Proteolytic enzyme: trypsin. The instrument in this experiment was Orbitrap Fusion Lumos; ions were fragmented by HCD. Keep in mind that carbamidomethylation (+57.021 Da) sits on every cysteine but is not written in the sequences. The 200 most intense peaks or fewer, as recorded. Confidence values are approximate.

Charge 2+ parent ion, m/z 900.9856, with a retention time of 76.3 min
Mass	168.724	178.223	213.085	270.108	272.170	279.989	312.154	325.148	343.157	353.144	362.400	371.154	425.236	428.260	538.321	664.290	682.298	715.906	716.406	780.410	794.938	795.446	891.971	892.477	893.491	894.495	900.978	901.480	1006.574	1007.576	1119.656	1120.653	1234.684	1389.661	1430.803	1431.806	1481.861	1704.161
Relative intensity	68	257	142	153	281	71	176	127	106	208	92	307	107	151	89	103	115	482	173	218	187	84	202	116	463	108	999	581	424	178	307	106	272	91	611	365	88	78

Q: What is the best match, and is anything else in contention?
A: {"PDGTPVDIILNTHGVPR": "almost certain, 99%"}

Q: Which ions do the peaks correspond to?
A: 213.085 is b2; 270.108 is b3; 272.170 is y2; 312.154 is internal-PVD; 343.157 is a4; 353.144 is b4-H2O; 371.154 is b4; 425.236 is internal-PVDI; 428.260 is y4; 538.321 is internal-PVDII; 664.290 is b7-H2O; 682.298 is b7; 715.906 is y13^2; 716.406 is y13^2 isotope; 780.410 is y7; 794.938 is y15^2; 795.446 is y15^2 isotope; 891.971 is prec-H2O^2; 892.477 is prec-H2O^2 isotope; 893.491 is y8; 894.495 is y8 isotope; 900.978 is prec^2; 901.480 is prec^2 isotope; 1006.574 is y9; 1007.576 is y9 isotope; 1119.656 is y10; 1120.653 is y10 isotope; 1234.684 is y11; 1430.803 is y13; 1431.806 is y13 isotope

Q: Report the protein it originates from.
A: DNA-directed RNA polymerase subunit beta (rpoB, P60281), residues 899 to 915.

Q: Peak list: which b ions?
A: b2, b3, b4 and b7.